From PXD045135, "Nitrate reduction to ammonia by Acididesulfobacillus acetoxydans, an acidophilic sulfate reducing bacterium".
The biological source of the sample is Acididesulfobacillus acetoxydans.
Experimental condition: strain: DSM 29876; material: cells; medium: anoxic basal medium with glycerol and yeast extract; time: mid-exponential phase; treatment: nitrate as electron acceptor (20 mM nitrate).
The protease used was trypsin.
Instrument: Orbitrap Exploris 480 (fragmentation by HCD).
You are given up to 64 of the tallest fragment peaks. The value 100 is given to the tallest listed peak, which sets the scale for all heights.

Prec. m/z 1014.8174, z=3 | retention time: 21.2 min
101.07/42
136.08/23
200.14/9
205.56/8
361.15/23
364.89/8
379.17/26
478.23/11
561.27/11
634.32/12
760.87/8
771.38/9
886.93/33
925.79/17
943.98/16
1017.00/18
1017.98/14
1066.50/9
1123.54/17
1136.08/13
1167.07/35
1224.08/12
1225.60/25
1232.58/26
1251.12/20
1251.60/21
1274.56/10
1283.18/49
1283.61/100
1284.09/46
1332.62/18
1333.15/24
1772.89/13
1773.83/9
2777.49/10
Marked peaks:
101.07  imm(Q)
1167.07  y(22)++
886.93  y(17)++
379.17  b(3)+
1232.58  y(23)++
1225.60  y(12)+
136.08  imm(Y)
361.15  b(3)-H2O+
1017.00  y(19)++
1123.54  y(21)++
1224.08  y(23)-NH3++
634.32  y(6)+
561.27  b(5)-H2O+
478.23  b(4)+
771.38  y(7)+
Peptide matches: {"YSQVTMSNVM[Oxidation]LPQHANPSGNVHGGEIMK": 0.90}
Monoisotopic mass: 3041.4157 Da | Precursor error: +4.8 ppm | From protein: Acyl-CoA hydrolase (DEACI_0894, A0A8S0WEL1) | Location: 8-35 | Precursor neutral mass: 3041.430 Da | Order not shown by the fragments: Y1-Q3, N8-V9, M10-L11, P12-N16, P17-V21, G23-K28